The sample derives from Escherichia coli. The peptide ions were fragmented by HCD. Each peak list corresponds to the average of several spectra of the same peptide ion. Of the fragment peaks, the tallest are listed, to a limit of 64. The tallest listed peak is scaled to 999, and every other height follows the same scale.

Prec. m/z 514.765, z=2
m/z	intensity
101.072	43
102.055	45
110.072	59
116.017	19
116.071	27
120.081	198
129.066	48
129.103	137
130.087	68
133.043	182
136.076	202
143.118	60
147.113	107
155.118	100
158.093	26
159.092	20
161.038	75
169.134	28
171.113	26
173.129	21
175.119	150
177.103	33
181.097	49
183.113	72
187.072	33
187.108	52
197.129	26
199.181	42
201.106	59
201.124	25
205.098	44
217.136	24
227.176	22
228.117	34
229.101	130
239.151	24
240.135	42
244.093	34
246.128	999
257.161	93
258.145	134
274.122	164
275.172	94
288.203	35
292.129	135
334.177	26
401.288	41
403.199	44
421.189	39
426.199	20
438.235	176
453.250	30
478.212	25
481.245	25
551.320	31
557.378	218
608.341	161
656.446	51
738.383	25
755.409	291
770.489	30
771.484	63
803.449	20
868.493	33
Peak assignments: {"a2": 246.128, "y6": 755.409, "imm Y": 136.076, "imm F": 120.081, "a1": 133.043, "y3": 438.235, "b2": 274.122, "y5": 608.341, "y1-18": 129.103, "int(YQ)": 292.129, "y2-17": 258.145, "y1": 147.113, "y2": 275.172, "y2-18": 257.161, "y1-17": 130.087, "int(GI-28)": 143.118, "int(FG)": 205.098, "imm Q": 101.072, "b3": 421.189, "int(FG-28)": 177.103, "y7": 868.493, "y4": 551.320, "int(GIY)": 334.177, "int(GI)": 171.113, "int(FGIY)": 481.245, "b4": 478.212, "y6-17": 738.383}
First choice: C(cam)LFGIYQK (very high)
Calculated mass: 1027.5161 Da; Cleavages seen: 7 of 7; Protein: Galactose/methyl galactoside import ATP-binding protein MglA (mglA, P0AAG8); Residues: 58-65; Species: Escherichia coli; Stretches of unproven order: none